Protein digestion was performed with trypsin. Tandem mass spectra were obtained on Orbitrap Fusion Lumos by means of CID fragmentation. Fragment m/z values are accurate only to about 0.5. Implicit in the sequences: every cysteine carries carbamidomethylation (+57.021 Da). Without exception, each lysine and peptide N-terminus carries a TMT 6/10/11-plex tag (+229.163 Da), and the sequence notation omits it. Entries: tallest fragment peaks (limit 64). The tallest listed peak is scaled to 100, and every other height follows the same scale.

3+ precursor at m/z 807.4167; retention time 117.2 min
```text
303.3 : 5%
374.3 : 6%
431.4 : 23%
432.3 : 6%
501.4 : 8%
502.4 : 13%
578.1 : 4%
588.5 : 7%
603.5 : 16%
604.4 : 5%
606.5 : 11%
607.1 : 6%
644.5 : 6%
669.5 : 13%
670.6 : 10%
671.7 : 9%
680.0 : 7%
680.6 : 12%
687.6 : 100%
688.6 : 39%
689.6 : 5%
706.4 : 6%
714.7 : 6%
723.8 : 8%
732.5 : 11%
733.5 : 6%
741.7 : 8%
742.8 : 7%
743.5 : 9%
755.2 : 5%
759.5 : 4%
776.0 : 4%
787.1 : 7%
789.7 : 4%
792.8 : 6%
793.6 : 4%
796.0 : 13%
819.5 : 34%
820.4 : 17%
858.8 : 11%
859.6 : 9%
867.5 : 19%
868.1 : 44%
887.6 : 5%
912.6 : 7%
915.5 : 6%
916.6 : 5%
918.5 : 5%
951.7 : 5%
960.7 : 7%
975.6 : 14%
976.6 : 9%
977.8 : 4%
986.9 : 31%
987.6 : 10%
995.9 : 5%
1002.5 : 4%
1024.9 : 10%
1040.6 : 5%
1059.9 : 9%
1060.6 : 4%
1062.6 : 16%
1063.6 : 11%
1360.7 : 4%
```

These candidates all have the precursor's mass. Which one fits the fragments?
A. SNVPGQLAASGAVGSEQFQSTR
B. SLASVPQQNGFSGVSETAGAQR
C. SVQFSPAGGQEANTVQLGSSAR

B, sequence SLASVPQQNGFSGVSETAGAQR.

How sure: 0.99
Fragment matches: [(303.3, "y2"), (374.3, "y3"), (431.4, "y4"), (502.4, "y5"), (603.5, "y6"), (732.5, "y7"), (819.5, "y8"), (918.5, "y9"), (975.6, "y10"), (1062.6, "y11"), (755.2, "y15^2+"), (867.5, "y17^2+"), (501.4, "b3"), (588.5, "b4"), (687.6, "b5"), (912.6, "b7"), (1040.6, "b8"), (606.5, "b10^2+"), (680.0, "b11^2+"), (1059.9, "b20^2+"), (669.5, "b5-H2O"), (986.9, "b18-H2O^2+"), (432.3, "y4 iso1"), (604.4, "y6 iso1"), (688.6, "b5 iso1"), (733.5, "y7 iso1"), (820.4, "y8 iso1"), (976.6, "y10 iso1"), (1063.6, "y11 iso1")]